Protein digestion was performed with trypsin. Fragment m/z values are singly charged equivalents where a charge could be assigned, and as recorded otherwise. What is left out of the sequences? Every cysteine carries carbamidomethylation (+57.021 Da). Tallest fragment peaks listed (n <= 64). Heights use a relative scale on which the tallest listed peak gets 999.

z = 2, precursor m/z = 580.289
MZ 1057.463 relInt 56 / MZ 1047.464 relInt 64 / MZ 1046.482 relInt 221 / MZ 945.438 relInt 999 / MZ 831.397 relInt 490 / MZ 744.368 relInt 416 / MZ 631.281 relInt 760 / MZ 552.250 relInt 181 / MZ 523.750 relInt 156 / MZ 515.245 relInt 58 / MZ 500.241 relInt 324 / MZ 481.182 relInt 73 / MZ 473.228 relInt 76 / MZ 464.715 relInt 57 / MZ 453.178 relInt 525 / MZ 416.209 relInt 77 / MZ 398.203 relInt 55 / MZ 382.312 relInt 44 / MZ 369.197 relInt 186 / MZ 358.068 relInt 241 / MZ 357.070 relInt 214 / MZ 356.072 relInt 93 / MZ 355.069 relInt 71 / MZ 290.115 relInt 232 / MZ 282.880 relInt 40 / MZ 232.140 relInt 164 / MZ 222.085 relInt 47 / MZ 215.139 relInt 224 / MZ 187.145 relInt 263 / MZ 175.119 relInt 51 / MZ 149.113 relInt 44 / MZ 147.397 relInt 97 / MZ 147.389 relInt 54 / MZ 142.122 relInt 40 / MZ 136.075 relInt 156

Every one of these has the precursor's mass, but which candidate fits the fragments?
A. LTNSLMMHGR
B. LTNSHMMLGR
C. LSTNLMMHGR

A fits best.

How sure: high, 99%
Matched peaks:
mz,ion
175.119,y1
187.145,a2
215.139,b2
232.140,y2
369.197,y3
398.203,b4-18
416.209,b4
464.715,b8(2+)
473.228,y8(2+)
500.241,y4
523.750,y9(2+)
631.281,y5
744.368,y6
831.397,y7
945.438,y8
1046.482,y9